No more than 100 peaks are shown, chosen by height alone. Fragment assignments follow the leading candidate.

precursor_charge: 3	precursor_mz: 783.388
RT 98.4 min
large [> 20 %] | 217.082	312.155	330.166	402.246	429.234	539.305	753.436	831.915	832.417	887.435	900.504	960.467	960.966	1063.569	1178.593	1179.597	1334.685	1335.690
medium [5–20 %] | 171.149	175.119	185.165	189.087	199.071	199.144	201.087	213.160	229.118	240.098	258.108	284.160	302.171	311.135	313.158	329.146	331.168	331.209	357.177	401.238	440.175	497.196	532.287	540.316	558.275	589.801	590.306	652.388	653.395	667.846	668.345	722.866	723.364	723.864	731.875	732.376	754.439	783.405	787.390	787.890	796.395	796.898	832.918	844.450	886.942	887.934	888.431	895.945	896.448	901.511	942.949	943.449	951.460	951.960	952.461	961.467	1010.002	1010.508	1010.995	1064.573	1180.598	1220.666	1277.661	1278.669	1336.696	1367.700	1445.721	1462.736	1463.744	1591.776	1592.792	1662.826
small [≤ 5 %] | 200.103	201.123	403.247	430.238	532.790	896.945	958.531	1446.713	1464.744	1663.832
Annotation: 175.119 = y1 +R | 331.209 = y3 +GV | 402.246 = y4 +A | 539.305 = y5 +H | 652.388 = y6 +I | 753.436 = y7 +T | 900.504 = y8 +F | 1063.569 = y9 +Y | 532.287 = y9++ | 1178.593 = y10 +D | 589.801 = y10++ | 1277.661 = y11 +V | 1334.685 = y12 +G | 667.846 = y12++ | 1462.736 = y13 +Q | 731.875 = y13++ | 1591.776 = y14 +E | 796.395 = y14++ | 1662.826 = y15 +A | 831.915 = y15++ | 895.945 = y16++ +Q | 960.467 = y17++ +E | 1010.002 = y18++ +V | 217.082 = b2 +DT | 330.166 = b3 +L | 429.234 = b4 +V | 558.275 = b5 +E | 1445.721 = y13-NH3 | 722.866 = y13-H2O++ | 723.364 = y13-NH3++ | 787.390 = y14-H2O++ | 886.942 = y16-H2O++ | 887.435 = y16-NH3++ | 951.460 = y17-H2O++ | 199.071 = b2-H2O | 312.155 = b3-H2O | 189.087 = a2 | 302.171 = a3 | 401.238 = a4 | 185.165 = LV-CO internal | 200.103 = QA internal | 201.087 = AE internal | 201.123 = VE-CO internal | 213.160 = LV internal | 229.118 = VE internal | 240.098 = EQ-H2O internal | 258.108 = EQ internal | 311.135 = EQA-H2O internal | 329.146 = EQA internal | 357.177 = VEQ internal | 313.158 = b3-H2O M+1 | 331.168 = b3 M+1 | 403.247 = y4 M+1 | 430.238 = b4 M+1 | 532.790 = y9++ M+1 | 590.306 = y10++ M+1 | 653.395 = y6 M+1 | 668.345 = y12++ M+1 | 723.864 = y13-NH3++ M+1 | 732.376 = y13++ M+1 | 754.439 = y7 M+1 | 787.890 = y14-H2O++ M+1 | 796.898 = y14++ M+1 | 832.417 = y15++ M+1 | 832.918 = y15++ M+2 | 887.934 = y16-NH3++ M+1 | 888.431 = y16-NH3++ M+2 | 896.448 = y16++ M+1 | 896.945 = y16++ M+2 | 901.511 = y8 M+1 | 951.960 = y17-H2O++ M+1 | 952.461 = y17-H2O++ M+2 | 960.966 = y17++ M+1 | 961.467 = y17++ M+2 | 1010.508 = y18++ M+1 | 1064.573 = y9 M+1 | 1179.597 = y10 M+1 | 1180.598 = y10 M+2 | 1278.669 = y11 M+1 | 1335.690 = y12 M+1 | 1336.696 = y12 M+2 | 1446.713 = y13-NH3 M+1 | 1463.744 = y13 M+1 | 1464.744 = y13 M+2 | 1592.792 = y14 M+1 | 1663.832 = y15 M+1
Best match: DTLVEQAEQGVDYFTIHAGVR, very high, 99%
Modifications: none | Formula: C103H158N28O35 | Calculated monoisotopic mass: 2347.1444 Da | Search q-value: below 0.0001 | Protein's organism: Paracoccus denitrificans | Observed mass: 2347.142 Da

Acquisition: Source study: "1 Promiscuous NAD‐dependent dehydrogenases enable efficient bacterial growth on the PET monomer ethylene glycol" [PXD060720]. Sampled organism(s): Paracoccus denitrificans SD1. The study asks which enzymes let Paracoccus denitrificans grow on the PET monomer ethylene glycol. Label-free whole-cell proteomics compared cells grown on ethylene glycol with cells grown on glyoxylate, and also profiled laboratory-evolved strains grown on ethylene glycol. Sample conditions: material: cells. Protease: trypsin. Instrument and fragmentation method: Orbitrap Exploris 480, HCD.